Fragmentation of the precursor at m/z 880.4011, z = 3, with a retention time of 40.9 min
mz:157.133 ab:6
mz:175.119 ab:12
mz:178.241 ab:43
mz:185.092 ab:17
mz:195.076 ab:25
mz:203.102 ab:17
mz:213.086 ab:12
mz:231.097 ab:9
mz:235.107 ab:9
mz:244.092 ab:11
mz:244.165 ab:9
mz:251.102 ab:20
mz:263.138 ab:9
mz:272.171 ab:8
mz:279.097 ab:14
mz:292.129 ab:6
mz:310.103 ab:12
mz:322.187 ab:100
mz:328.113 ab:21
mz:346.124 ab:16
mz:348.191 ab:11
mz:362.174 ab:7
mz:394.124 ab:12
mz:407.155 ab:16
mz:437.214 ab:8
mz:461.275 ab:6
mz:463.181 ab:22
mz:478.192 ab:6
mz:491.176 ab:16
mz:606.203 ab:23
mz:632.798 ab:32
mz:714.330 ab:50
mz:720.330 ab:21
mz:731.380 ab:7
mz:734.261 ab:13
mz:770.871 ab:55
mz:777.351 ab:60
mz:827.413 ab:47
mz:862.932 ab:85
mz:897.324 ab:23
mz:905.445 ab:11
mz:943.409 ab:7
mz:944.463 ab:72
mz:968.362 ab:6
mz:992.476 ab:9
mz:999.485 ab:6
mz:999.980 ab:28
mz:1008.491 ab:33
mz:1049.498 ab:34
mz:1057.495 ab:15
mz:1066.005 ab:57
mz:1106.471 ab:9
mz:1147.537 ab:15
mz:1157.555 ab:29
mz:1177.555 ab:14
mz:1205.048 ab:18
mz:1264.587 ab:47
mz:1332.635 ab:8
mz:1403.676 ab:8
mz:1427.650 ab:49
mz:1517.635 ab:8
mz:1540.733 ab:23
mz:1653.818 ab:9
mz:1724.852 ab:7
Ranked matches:
  ETDYDQYALLYSQGSKGPGEDFR, probability 0.99
Modifications: none; Theoretical neutral mass: 2638.1823 Da; Share of listed intensity explained: 84%; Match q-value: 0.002; Protein: Prostaglandin-H2 D-isomerase (PTGDS, P41222); Location: 122-144; Cleavage: one end was not made by the enzyme; Order not shown by the fragments: E1-T2, P18-E20
Assignments: 175.12 -> y1, 322.19 -> y2, 437.21 -> y3, 720.33 -> y6, 777.35 -> y7, 905.45 -> y8, 992.48 -> y9, 1049.50 -> y10, 1177.56 -> y11, 1264.59 -> y12, 632.80 -> y12++, 1427.65 -> y13, 714.33 -> y13++, 1540.73 -> y14, 770.87 -> y14++, 1653.82 -> y15, 827.41 -> y15++, 1724.85 -> y16, 862.93 -> y16++, 944.46 -> y17++, 1008.49 -> y18++, 1066.01 -> y19++, 1147.54 -> y20++, 1205.05 -> y21++, 231.10 -> b2, 346.12 -> b3, 999.49 -> y18-H2O++, 999.98 -> y18-NH3++, 1057.50 -> y19-NH3++, 213.09 -> b2-H2O, 328.11 -> b3-H2O, 491.18 -> b4-H2O, 606.20 -> b5-H2O, 734.26 -> b6-H2O, 897.32 -> b7-H2O, 968.36 -> b8-H2O, 203.10 -> a2, 235.11 -> YA internal, 244.09 -> DQ internal, 251.10 -> YS internal, 279.10 -> DY internal, 292.13 -> QY internal, 348.19 -> YAL internal, 394.12 -> DYD internal, 407.16 -> YDQ internal, 461.28 -> YALL internal, 478.19 -> DQYA internal

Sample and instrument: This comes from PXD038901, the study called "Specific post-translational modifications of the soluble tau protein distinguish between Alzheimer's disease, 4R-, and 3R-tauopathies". organism=Homo sapiens. Sample conditions: material: post mortem brain cortex. Proteins were proteolysed with trypsin. The measurements used Orbitrap Fusion Lumos as the mass spectrometer and HCD for fragmentation.